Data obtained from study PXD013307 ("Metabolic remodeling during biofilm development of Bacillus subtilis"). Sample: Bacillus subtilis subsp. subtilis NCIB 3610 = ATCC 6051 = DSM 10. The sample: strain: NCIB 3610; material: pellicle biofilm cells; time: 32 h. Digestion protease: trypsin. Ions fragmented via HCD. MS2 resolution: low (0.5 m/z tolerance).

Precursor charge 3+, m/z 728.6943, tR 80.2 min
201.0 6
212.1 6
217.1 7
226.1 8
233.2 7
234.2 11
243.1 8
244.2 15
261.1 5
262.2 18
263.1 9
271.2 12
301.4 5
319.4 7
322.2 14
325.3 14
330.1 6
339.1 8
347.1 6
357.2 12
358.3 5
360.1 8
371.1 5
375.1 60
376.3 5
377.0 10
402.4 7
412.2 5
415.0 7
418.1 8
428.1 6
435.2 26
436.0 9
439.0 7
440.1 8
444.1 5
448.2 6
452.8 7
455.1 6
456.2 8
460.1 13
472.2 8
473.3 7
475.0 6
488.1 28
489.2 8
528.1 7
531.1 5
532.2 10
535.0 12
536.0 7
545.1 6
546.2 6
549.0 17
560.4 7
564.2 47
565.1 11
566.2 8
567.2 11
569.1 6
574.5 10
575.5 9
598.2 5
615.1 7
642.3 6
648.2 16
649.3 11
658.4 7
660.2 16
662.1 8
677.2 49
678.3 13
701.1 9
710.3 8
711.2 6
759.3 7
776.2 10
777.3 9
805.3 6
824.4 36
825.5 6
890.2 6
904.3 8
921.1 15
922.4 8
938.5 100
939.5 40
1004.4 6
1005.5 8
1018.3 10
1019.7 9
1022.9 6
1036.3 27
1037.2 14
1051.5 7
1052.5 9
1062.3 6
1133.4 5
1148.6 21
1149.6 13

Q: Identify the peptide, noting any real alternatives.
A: MGWLGDFNDPINFLELFR
Chance of being right: 99%

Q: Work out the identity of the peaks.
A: 322.2 y2+; 339.1 y5++; 347.1 a3+; 375.1 b3+; 376.3 b3+ M+1; 435.2 y3+; 488.1 b4+; 489.2 b4+ M+1; 545.1 b5+; 564.2 y4+; 565.1 y4+ M+1; 567.2 b10++; 660.2 b6+; 677.2 y5+; 678.3 y5+ M+1; 824.4 y6+; 825.5 y6+ M+1; 904.3 b8-NH3+; 921.1 b8+; 938.5 y7+; 939.5 y7+ M+1; 1036.3 b9+; 1037.2 b9+ M+1; 1051.5 y8+; 1133.4 b10+; 1148.6 y9+; 1149.6 y9+ M+1

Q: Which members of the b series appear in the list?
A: b3, b4, b5, b6, b8, b9 and b10.

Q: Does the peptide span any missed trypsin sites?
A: None were missed.